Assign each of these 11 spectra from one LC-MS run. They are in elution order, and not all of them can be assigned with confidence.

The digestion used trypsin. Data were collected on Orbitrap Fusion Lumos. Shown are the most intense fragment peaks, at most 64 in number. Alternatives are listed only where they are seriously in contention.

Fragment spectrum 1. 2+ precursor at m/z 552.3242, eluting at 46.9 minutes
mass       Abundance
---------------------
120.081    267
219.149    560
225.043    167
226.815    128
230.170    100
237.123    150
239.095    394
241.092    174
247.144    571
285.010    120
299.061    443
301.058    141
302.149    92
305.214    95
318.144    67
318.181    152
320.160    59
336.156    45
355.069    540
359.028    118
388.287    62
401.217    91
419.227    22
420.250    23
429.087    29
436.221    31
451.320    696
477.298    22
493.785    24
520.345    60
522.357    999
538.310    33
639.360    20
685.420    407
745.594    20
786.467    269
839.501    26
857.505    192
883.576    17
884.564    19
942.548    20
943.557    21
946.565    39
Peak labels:
120.081 → Imm-F
219.149 → a2
247.144 → b2
302.149 → internal FAT-H2O
305.214 → cleaved tag
318.144 → internal ATY-H2O
318.181 → b3
320.160 → internal FAT
336.156 → internal ATY
401.217 → b4-H2O
419.227 → b4
420.250 → y5-H2O++
451.320 → y1
493.785 → y6-H2O++
522.357 → y2
685.420 → y3
786.467 → y4
839.501 → y5-H2O
857.505 → y5
Matches:
* VFATYAK(tmtpro)	0.98
PTMs: a TMTpro tag on K7; Calculated mass: 1102.6347 Da; Mass error: -0.8 ppm; Share of listed intensity explained: 62%; Bonds covered: 5 of 6; Residues whose order the peaks leave open: V1-F2

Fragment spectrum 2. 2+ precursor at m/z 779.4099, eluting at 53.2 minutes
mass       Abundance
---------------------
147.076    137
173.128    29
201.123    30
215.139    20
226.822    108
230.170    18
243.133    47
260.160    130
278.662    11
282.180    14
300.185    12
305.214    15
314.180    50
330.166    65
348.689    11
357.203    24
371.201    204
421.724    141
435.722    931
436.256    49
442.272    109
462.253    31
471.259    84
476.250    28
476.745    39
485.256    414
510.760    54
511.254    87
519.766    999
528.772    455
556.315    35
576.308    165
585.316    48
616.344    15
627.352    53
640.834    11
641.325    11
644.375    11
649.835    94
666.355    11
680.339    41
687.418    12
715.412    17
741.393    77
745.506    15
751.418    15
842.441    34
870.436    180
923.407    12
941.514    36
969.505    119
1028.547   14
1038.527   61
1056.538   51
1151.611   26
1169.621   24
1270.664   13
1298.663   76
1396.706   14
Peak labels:
147.076 → y1
173.128 → internal SL-CO
201.123 → internal SL
243.133 → y2-NH3
260.160 → y2
305.214 → cleaved tag
330.166 → internal SLE
435.722 → b6++
442.272 → b1
476.250 → b7-H2O++
476.745 → b7-NH3++
485.256 → b7++
519.766 → b8-H2O++
528.772 → b8++
556.315 → b3
576.308 → b9-H2O++
585.316 → b9++
627.352 → b4
640.834 → b10-H2O++
641.325 → b10-NH3++
649.835 → b10++
741.393 → b5
842.441 → a6
870.436 → b6
941.514 → a7
969.505 → b7
1028.547 → a8
1038.527 → b8-H2O
1056.538 → b8
1151.611 → b9-H2O
1169.621 → b9
1270.664 → a10
1298.663 → b10
Matches:
* (tmtpro)-HGGANEVSLEIQ	0.99
PTMs: a TMTpro tag on the N-terminus; Calculated mass: 1556.8119 Da; Mass error: -4.3 ppm; Share of listed intensity explained: 81%; Bonds covered: 10 of 11; Termini: one end was not made by the enzyme; Residues whose order the peaks leave open: none

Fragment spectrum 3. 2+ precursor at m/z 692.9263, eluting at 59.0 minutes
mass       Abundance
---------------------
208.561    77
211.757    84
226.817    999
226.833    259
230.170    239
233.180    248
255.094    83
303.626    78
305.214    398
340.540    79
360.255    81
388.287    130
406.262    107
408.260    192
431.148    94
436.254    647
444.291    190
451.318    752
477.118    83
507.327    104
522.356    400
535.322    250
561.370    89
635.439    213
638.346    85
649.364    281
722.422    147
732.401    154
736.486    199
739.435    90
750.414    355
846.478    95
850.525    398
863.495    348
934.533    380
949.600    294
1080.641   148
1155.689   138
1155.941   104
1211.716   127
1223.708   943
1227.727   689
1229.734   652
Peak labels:
305.214 → cleaved tag
408.260 → a1
436.254 → b1
451.318 → y1
507.327 → a2
522.356 → y2
535.322 → b2
635.439 → y3
649.364 → b3
722.422 → a4
732.401 → b4-H2O
736.486 → y4
750.414 → b4
850.525 → y5
863.495 → b5
934.533 → b6
949.600 → y6
Matches:
* (tmtpro)-MVNTLAK(tmtpro)	0.99
PTMs: a TMTpro tag on the N-terminus and a TMTpro tag on K7; Calculated mass: 1383.8405 Da; Mass error: -1.8 ppm; Share of listed intensity explained: 48%; Bonds covered: 6 of 6; Protein: Major outer membrane protein (Bd0427, Q6MQN4); Termini: one end was not made by the enzyme; Residues whose order the peaks leave open: none

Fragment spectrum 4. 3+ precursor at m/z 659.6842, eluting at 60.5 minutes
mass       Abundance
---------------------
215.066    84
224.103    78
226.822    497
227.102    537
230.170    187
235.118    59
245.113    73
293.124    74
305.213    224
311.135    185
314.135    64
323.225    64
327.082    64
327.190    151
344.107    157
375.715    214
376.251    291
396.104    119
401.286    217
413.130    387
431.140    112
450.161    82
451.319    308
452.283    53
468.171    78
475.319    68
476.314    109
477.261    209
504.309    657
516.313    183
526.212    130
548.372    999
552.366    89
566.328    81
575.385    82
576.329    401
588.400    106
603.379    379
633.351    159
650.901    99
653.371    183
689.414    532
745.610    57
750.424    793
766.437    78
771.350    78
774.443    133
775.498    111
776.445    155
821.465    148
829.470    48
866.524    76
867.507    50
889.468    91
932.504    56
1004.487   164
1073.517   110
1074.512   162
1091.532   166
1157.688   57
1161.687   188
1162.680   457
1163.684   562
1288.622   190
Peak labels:
305.213 → cleaved tag
327.190 → y5++
375.715 → y6++
401.286 → y3
477.261 → b2
516.313 → y4
576.329 → b3
653.371 → y5
689.414 → b4
750.424 → y6
776.445 → b5
821.465 → y7
1288.622 → y12
Matches:
* (tmtpro)-GDVISD(-h2o)GPEAPHDILR	0.55
* (tmtpro)-GDVISDGPE(-h2o)APHDILR	0.30

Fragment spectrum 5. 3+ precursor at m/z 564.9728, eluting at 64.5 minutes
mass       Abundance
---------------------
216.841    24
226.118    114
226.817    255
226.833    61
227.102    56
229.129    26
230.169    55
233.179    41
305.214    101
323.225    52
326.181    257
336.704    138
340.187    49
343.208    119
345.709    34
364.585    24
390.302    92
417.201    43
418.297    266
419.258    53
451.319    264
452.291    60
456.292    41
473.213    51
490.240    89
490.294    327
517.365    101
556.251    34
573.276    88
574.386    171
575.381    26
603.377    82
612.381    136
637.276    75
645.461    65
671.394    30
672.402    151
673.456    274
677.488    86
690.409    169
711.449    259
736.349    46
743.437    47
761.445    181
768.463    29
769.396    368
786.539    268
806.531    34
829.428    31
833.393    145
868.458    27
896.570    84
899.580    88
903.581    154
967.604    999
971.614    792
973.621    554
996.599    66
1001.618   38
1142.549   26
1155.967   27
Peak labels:
305.214 → cleaved tag
417.201 → y6++
419.258 → b1
473.213 → y3-NH3
490.240 → y3
490.294 → b2
573.276 → y4-CH4SO
575.381 → a3
603.377 → b3
637.276 → y4
672.402 → b4-H2O
690.409 → b4
736.349 → y5
743.437 → b5-H2O
761.445 → b5
769.396 → y6-CH4SO
833.393 → y6
Matches:
* (tmtpro)-NAISAVPVM(ox)PW(diox)R	0.85
PTMs: a TMTpro tag on the N-terminus, oxidation on M9 and dioxidation on W11; Calculated mass: 1691.8990 Da; Mass error: -1.4 ppm; Share of listed intensity explained: 24%; Bonds covered: 9 of 11; Residues whose order the peaks leave open: P10-R12

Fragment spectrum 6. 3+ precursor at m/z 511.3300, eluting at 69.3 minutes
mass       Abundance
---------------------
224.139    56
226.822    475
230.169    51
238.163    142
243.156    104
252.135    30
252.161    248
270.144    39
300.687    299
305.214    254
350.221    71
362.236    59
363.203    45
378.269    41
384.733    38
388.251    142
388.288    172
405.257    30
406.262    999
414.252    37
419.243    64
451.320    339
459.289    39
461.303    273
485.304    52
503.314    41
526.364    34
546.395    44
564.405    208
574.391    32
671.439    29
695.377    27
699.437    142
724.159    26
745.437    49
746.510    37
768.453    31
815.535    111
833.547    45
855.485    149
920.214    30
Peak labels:
252.135 → internal S(-h2o)SL-H2O
270.144 → internal S(-h2o)SL
305.214 → cleaved tag
363.203 → internal PPVS(-h2o)
378.269 → a1
406.262 → b1
451.320 → y1
485.304 → b2-H2O
503.314 → b2
546.395 → y2-H2O
564.405 → y2
671.439 → a4
699.437 → b4
746.510 → y4-H2O
768.453 → b5
815.535 → y5-H2O
833.547 → y5
855.485 → b6
Matches:
* (tmtpro)-TPPVS(-h2o)SLIK(tmtpro)	0.60
* (tmtpro)-TPPVSS(-h2o)LIK(tmtpro)	0.30
Protein: Large ribosomal subunit protein uL11 (rplK, P62432)

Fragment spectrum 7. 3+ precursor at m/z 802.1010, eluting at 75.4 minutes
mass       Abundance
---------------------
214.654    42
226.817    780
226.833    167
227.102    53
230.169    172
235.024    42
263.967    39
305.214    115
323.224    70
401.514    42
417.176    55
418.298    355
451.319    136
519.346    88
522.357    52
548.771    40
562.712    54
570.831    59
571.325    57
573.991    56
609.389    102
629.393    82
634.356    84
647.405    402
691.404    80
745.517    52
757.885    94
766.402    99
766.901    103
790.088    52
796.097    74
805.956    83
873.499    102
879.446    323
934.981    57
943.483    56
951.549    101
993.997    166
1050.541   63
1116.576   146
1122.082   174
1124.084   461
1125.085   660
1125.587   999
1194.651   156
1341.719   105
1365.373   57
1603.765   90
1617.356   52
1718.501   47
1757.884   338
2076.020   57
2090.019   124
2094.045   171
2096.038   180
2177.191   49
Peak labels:
305.214 → cleaved tag
417.176 → internal PEW(kyn)
418.298 → b1
519.346 → b2
629.393 → b3-H2O
647.405 → b3
757.885 → y9-NH3++
766.402 → y9++
766.901 → y9++ M+1
796.097 → parent-H2O+++
873.499 → b5
879.446 → y11++
943.483 → y12++
951.549 → y5
993.997 → y13++
1194.651 → y7
1341.719 → y8
1757.884 → y11
Matches:
* (tmtpro)-LTQPEW(kyn)FGWSQEK(tmtpro)R	0.90
PTMs: a TMTpro tag on the N-terminus, oxidation to kynurenine on W6 and a TMTpro tag on K13; Calculated mass: 2403.2832 Da; Mass error: -0.9 ppm; Share of listed intensity explained: 33%; Bonds covered: 7 of 13; Residues whose order the peaks leave open: P4-E5, G8-W9, S10-R14

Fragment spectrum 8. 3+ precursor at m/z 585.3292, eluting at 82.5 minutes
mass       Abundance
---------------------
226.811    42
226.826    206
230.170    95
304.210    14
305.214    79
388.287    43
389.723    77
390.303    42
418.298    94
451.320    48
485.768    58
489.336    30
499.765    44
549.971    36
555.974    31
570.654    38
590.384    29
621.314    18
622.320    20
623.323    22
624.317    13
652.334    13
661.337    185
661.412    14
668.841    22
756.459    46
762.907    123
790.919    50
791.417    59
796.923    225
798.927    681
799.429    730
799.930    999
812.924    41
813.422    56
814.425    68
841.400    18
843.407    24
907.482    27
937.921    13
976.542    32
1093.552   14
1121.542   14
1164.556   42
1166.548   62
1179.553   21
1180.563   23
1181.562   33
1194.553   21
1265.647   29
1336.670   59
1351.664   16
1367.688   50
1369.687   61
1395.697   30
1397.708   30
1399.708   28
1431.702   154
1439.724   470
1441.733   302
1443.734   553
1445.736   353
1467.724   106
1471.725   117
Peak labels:
305.214 → cleaved tag
390.303 → a1
418.298 → b1
451.320 → y1
489.336 → b2
590.384 → b3
624.317 → y8-H2O++
661.412 → b4
668.841 → y9++
756.459 → y4
907.482 → y5
1093.552 → y6
1265.647 → y8
1336.670 → y9
Matches:
* (tmtpro)-LATAWEGFTK(tmtpro), carrying a sodium ion in place of a proton (+21.982 Da) at an undetermined site	0.40

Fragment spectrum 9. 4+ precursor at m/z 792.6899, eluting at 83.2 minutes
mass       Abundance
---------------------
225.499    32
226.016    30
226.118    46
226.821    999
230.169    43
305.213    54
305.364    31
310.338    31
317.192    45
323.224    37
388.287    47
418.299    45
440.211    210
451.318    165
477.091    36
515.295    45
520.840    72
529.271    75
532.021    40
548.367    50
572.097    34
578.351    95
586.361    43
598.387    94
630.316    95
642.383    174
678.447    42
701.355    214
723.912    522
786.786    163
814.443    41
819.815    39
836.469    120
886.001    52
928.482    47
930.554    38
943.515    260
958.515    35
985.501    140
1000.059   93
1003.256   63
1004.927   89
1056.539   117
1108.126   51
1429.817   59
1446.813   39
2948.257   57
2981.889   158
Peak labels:
226.118 → internal PQ
305.213 → cleaved tag
317.192 → y3
440.211 → internal PQVD
520.840 → b3++
529.271 → y5
578.351 → b4++
630.316 → y6
642.383 → b5++
701.355 → y7
723.912 → b6++
814.443 → y8
836.469 → b8++
886.001 → b9++
928.482 → y9
943.515 → b10++
985.501 → y10
1000.059 → b11++
1056.539 → y11
1446.813 → b6
Matches:
* (tmtpro)-W(kyn)LK(tmtpro)DQYPQVDLIAGNLATPDAAR	0.85
PTMs: a TMTpro tag on the N-terminus, oxidation to kynurenine on W1 and a TMTpro tag on K3; Calculated mass: 3166.7272 Da; Mass error: +1.0 ppm; Share of listed intensity explained: 49%; Bonds covered: 16 of 22; Protein: Guanosine monophosphate reductase (B9G79_10140, A0A1Z3N8V4); Residues whose order the peaks leave open: W1-K3, P7-Q8, P19-D20, A21-R23

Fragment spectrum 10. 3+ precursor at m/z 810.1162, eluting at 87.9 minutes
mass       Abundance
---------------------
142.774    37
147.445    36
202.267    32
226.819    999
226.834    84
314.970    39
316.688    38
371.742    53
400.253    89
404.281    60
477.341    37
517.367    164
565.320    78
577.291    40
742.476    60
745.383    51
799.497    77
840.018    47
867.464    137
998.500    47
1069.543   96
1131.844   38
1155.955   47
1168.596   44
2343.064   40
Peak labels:
404.281 → b1
517.367 → b2
742.476 → b4
799.497 → b5
867.464 → y8
998.500 → y9
1069.543 → y10
Matches:
* (tmtpro)-VLPQGFGSGLVAMPD(-h2o)GVLQTR	0.20
* (tmtpro)-VLPQGFGSGLVAMPDGVLQT(-h2o)R	0.15

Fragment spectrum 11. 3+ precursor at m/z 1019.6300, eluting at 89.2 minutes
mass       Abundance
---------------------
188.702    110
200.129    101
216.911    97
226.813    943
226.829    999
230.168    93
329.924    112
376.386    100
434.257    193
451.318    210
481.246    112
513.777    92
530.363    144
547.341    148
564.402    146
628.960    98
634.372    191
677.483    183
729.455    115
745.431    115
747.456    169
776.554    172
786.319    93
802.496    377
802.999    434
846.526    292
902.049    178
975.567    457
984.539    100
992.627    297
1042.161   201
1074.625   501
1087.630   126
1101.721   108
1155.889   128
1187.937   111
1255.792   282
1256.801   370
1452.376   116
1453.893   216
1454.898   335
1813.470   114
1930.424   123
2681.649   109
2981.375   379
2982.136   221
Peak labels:
434.257 → b1
451.318 → y1
547.341 → b2
564.402 → y2
634.372 → b3
677.483 → y3
747.456 → b4
776.554 → y4
802.496 → b9++
802.999 → b9++ M+1
846.526 → b5
975.567 → b6
1074.625 → b7
1101.721 → y7
1255.792 → y9
1256.801 → y9 M+1
1453.893 → y11
1454.898 → y11 M+1
Matches:
* (tmtpro)-ELSLVEVPK(tmtpro)PTPGPLDVILK(tmtpro)	0.98
PTMs: a TMTpro tag on the N-terminus, a TMTpro tag on K9 and a TMTpro tag on K20; Calculated mass: 3055.8718 Da; Mass error: -1.2 ppm; Share of listed intensity explained: 46%; Bonds covered: 14 of 19; Protein: Putative alcohol dehydrogenase I (adh, Q6MJG4); Residues whose order the peaks leave open: P8-K9, P10-T11, P12-G13, P14-D16